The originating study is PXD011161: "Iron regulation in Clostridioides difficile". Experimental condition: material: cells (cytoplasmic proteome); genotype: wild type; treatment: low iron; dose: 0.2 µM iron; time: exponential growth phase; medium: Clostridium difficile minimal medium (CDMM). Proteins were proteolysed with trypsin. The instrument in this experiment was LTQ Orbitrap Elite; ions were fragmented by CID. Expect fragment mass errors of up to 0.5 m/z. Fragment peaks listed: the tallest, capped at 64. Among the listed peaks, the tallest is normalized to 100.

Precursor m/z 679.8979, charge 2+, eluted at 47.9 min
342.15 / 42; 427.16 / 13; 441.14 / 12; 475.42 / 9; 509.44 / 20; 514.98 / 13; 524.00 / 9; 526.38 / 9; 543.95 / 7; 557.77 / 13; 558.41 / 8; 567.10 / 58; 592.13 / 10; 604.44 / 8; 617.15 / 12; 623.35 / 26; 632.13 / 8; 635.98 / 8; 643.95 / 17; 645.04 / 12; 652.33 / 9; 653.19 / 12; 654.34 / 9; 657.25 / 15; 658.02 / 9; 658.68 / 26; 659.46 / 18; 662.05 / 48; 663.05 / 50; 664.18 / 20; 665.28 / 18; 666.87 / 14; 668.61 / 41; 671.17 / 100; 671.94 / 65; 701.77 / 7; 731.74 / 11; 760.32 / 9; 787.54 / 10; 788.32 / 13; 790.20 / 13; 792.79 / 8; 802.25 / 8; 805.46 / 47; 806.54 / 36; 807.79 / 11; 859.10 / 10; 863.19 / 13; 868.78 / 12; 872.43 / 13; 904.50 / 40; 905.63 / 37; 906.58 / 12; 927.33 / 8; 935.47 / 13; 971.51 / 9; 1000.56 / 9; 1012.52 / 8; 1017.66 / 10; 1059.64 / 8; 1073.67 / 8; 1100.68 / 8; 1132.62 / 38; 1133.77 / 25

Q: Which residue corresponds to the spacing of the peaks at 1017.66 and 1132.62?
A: gap=114.96; residue=aspartate (D); residue mass=115.03

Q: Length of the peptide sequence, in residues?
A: It contains 12 residues.

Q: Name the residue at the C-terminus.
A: K, lysine.

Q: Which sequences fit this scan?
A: ILDLVENSSIKK
Estimated probability: 99%
Other contenders: none

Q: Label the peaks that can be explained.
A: {"671.17": "prec-H2O++", "567.10": "y10++", "805.46": "y7+", "342.15": "b3+", "904.50": "y8+", "1132.62": "y10+", "623.35": "y11++", "1133.77": "y10+ iso1", "509.44": "y9++", "1017.66": "y9+", "1000.56": "y9-NH3+", "526.38": "a5+", "971.51": "b9+", "475.42": "y4+"}

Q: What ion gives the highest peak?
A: Ion prec-H2O++ is the peak at m/z 671.17: the whole peptide after loss of water.